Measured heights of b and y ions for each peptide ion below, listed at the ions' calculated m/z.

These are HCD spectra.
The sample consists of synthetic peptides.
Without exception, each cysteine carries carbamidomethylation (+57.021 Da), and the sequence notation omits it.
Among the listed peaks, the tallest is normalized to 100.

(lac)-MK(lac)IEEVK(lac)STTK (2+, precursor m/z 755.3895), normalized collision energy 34
147.113 15 (y1) | 204.069 11 (b1) | 248.160 12 (y2) | 349.208 14 (y3) | 404.185 100 (b2)
436.240 35 (y4) | 517.269 12 (b3) | 636.356 36 (y5) | 646.312 6 (b4) | 735.425 26 (y6)
864.467 28 (y7) | 993.510 88 (y8) | 1106.594 62 (y9) | 1306.710 8 (y10)

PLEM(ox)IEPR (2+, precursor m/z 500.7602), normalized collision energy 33
175.119 64 (y1) | 211.144 36 (b2) | 272.172 100 (y2) | 331.171 2 (y5++) | 340.187 18 (b3)
401.214 15 (y3) | 487.222 11 (b4) | 514.298 22 (y4) | 600.306 2 (b5) | 661.334 21 (y5)
729.349 5 (b6) | 790.376 56 (y6) | 903.460 32 (y7)

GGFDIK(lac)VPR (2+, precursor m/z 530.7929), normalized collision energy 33
115.050 2 (b2) | 175.119 23 (y1) | 262.119 14 (b3) | 272.172 47 (y2) | 286.182 1 (y4++)
342.724 8 (y5++) | 371.240 33 (y3) | 377.146 25 (b4) | 473.771 1 (y7++) | 490.230 3 (b5)
502.282 1 (y8++) | 571.356 100 (y4) | 684.440 47 (y5) | 690.346 2 (b6) | 799.467 74 (y6)
946.536 4 (y7)